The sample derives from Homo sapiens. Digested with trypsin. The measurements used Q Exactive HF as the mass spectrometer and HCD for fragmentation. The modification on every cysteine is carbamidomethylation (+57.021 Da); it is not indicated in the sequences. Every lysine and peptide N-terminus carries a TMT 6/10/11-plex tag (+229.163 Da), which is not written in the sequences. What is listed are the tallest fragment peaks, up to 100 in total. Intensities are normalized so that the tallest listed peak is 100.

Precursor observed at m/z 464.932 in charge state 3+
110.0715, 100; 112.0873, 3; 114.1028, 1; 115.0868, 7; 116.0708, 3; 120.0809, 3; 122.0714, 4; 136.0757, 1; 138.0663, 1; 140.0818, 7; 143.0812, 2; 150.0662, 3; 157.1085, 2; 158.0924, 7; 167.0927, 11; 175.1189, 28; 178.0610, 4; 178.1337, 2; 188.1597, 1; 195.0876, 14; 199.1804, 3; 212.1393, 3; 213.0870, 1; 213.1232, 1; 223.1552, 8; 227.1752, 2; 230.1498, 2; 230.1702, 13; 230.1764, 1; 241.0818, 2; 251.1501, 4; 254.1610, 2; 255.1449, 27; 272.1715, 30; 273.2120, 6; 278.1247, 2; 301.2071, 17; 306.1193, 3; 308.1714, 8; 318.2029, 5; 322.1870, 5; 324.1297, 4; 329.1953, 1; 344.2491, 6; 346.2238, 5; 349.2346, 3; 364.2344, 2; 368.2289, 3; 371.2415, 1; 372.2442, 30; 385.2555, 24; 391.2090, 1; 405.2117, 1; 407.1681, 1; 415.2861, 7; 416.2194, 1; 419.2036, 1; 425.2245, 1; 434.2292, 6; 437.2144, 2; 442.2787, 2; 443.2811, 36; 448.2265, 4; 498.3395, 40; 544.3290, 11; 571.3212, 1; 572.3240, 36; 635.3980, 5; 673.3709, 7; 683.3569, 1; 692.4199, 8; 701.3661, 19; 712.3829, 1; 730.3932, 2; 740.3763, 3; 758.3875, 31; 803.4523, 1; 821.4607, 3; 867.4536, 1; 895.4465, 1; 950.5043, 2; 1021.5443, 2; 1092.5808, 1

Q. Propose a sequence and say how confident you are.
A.
- AAAEEGHIIPR: 0.99

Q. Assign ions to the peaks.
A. 110.0715 (imm H), 112.0873 (imm R-NH3), 115.0868 (AA-CO internal), 143.0812 (AA internal), 157.1085 (y1-H2O+), 158.0924 (y1-NH3+), 167.0927 (GH-CO internal), 175.1189 (y1+), 195.0876 (GH internal), 199.1804 (II-CO internal), 223.1552 (HI-CO internal), 227.1752 (II internal), 230.1702 (cleaved tag), 251.1501 (HI internal), 254.1610 (y2-H2O+), 255.1449 (y2-NH3+), 272.1715 (y2+), 273.2120 (a1+), 301.2071 (b1+), 306.1193 (EGH-H2O internal), 308.1714 (GHI internal), 318.2029 (y5++), 324.1297 (EGH internal), 344.2491 (a2+), 364.2344 (HII internal), 368.2289 (y3-NH3+), 372.2442 (b2+), 385.2555 (y3+), 415.2861 (a3+), 437.2144 (EGHI internal), 443.2811 (b3+), 448.2265 (b7++), 498.3395 (y4+), 544.3290 (a4+), 572.3240 (b4+), 635.3980 (y5+), 673.3709 (a5+), 683.3569 (b5-H2O+), 692.4199 (y6+), 701.3661 (b5+), 730.3932 (a6+), 740.3763 (b6-H2O+), 758.3875 (b6+), 803.4523 (y7-H2O+), 821.4607 (y7+), 867.4536 (a7+), 895.4465 (b7+), 950.5043 (y8+), 1021.5443 (y9+), 1092.5808 (y10+)

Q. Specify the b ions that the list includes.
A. b1, b2, b3, b4, b5, b6 and b7.